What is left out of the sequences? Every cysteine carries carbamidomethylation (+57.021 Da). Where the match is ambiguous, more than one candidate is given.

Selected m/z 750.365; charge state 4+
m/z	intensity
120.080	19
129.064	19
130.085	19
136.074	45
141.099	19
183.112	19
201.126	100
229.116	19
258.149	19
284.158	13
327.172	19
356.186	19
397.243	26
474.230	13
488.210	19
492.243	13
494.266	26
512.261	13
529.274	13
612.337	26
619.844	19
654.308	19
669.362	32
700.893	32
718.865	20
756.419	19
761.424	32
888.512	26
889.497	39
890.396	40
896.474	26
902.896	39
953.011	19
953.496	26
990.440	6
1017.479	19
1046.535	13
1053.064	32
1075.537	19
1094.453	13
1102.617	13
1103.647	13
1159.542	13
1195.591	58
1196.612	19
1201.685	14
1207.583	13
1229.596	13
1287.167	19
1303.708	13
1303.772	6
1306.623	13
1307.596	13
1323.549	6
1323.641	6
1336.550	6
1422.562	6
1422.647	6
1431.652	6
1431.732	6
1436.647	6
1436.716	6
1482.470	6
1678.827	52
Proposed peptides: {"DISDGENYTVLLNQLQPEHCDLSPLK": "fairly confident"}
Modifications: only the fixed ones | Molecular formula: C129H204N34O46S | Theoretical neutral mass: 2997.4390 Da | Share of listed intensity explained: 33% | Backbone bonds with an ion: 8 of 25
Peak identities: [(1195.591, "y10"), (1323.641, "y11"), (1436.716, "y12"), (718.865, "y12(2+)"), (1678.827, "y14"), (896.474, "y15(2+)"), (953.011, "y16(2+)"), (1053.064, "y18(2+)"), (229.116, "b2"), (1094.453, "b10"), (130.085, "y1-17"), (1306.623, "y11-17"), (201.126, "a2"), (136.074, "Imm-Y")]

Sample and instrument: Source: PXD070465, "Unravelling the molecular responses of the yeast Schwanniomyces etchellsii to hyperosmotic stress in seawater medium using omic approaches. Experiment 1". Conditions of this sample: organism: Schwanniomyces etchellsii; strain: CECT 11406; material: yeast cells. The digestion used trypsin. Data were collected on TripleTOF 6600+.